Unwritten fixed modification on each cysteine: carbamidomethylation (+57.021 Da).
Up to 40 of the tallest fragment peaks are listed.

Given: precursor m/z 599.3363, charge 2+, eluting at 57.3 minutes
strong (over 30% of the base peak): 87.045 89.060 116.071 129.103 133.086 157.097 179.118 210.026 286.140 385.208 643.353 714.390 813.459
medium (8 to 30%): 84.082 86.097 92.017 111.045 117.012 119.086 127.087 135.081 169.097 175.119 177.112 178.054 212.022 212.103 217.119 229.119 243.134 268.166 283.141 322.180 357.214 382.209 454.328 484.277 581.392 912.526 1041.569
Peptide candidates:
#1 (+43.01)-IEVVAPGVNTR - 90%
Molecular formula: C51H88N16O17
Precursor mass error: +5.6 ppm
Intensity explained: 52%
Bond coverage: 6 of 10
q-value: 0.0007
Protein match: ATP synthase subunit alpha (atpA, A0A0S4KSK2)
Location: 129-139
Observed mass: 1196.658 Da
Residues the ladder does not order: P6-T10
Fragment assignments: b2 (286.140), y6 (643.353), y7 (714.390), b3 (385.208), y8 (813.459), b1 (157.097), a1 (129.103), L/I immonium (86.097), y9 (912.526), b4 (484.277), internal VAP (268.166), internal AP (169.097), y1 (175.119), y6++ (322.180), a3 (357.214), y10 (1041.569), internal EV (229.119)

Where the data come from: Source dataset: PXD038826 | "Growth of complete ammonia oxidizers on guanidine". The sample was obtained from Candidatus Nitrospira inopinata. Cells lysed in urea/thiourea, reduced with DTT, alkylated with iodoacetamide, trypsin digested, desalted on C18 ZipTips; nanoLC-MS on Q Exactive HF, Orbitrap MS 350-1550 m/z at 120,000 resolution. Enzymatic digestion was performed using trypsin. Recorded with HCD fragmentation (instrument: Q Exactive HF).